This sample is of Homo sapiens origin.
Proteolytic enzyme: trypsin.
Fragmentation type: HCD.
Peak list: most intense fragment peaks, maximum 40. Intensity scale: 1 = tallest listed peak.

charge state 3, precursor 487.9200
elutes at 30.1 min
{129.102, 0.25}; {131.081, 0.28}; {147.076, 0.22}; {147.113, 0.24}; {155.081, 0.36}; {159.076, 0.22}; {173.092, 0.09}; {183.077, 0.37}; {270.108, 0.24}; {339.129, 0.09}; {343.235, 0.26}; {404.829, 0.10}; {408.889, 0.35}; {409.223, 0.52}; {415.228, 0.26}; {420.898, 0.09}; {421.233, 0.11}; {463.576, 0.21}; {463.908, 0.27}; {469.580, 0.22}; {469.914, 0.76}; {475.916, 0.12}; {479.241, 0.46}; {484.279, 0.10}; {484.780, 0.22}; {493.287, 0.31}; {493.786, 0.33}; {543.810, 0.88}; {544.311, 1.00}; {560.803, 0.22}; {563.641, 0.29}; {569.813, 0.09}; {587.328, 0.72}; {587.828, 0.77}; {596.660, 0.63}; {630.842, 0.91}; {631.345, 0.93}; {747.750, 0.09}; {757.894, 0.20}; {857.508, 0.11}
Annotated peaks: 147.11 -> y1; 343.24 -> y3; 857.51 -> y8; 493.79 -> y9²⁺; 544.31 -> y10²⁺; 587.83 -> y11²⁺; 631.35 -> y12²⁺; 421.23 -> y12³⁺; 484.78 -> y9-H2O²⁺; 183.08 -> b2-H2O; 270.11 -> b3-H2O; 173.09 -> a2
Proposed peptide: EASSTQ[Deamidated]DTGKLPVK (confidence 0.99)
Observed mass: 1460.738 Da
Residues whose order the peaks leave open: E1-A2, D7-L11, P12-V13